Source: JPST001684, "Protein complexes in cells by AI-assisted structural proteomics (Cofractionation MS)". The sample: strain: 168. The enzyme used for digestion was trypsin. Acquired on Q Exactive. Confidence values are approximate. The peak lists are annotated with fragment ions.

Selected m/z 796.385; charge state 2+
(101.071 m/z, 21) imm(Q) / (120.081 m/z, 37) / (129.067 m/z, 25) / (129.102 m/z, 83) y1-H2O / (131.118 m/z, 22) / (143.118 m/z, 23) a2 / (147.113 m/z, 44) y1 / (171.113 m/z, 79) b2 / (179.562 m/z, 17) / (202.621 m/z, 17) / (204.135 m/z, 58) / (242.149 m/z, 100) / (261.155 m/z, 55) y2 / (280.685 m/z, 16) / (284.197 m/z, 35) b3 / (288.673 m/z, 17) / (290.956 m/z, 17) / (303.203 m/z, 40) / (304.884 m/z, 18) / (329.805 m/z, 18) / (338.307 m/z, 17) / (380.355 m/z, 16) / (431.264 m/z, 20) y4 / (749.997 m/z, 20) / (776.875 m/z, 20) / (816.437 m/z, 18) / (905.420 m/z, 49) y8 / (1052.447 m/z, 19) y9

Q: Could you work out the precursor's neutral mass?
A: 1590.755 Da. Working: subtract the proton mass 1.00728 from the m/z, then multiply by 2.

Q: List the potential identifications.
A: GLIQQM[Oxidation]TDEEGLNK (99%)

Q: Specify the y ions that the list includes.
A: y1, y2, y4, y8 and y9.

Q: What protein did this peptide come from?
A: Tyrosine--tRNA ligase 1 (tyrS1, P22326), residues 12 to 25.

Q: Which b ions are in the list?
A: b2 and b3.